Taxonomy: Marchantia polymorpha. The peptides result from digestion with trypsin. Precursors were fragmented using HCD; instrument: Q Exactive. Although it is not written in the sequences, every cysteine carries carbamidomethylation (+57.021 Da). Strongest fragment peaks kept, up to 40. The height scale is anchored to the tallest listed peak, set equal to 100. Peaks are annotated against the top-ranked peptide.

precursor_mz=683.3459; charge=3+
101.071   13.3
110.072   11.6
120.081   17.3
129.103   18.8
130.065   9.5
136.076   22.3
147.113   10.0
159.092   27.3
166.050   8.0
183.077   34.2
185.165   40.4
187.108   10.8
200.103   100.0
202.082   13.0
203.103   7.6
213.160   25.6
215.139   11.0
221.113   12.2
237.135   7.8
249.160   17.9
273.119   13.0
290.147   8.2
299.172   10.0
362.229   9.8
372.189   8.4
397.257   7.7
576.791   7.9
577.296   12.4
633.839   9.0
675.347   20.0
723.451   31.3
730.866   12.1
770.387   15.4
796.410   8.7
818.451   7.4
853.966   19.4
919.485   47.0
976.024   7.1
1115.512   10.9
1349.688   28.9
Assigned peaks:
- b2, 200.103
- b2-NH3, 183.077
- y11, 1349.688
- y11²⁺, 675.347
- y1-H2O, 129.103
- imm(F), 120.081
- imm(Q), 101.071
- int(SNA), 273.119
- y12-NH3²⁺, 730.866
- imm(H), 110.072
- y1, 147.113
- b3, 299.172
- int(VSNA), 372.189
- y3, 397.257
Proposed peptide: AQVSNAQPDDLIDFHHLK 90%
Modifications: none
Chemical formula: C90H138N26O29
Precursor mass error: +1.7 ppm
Explained intensity: 43%
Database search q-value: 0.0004
Stretches of unproven order: A1-Q2, S4-Q7, P8-H15, H16-L17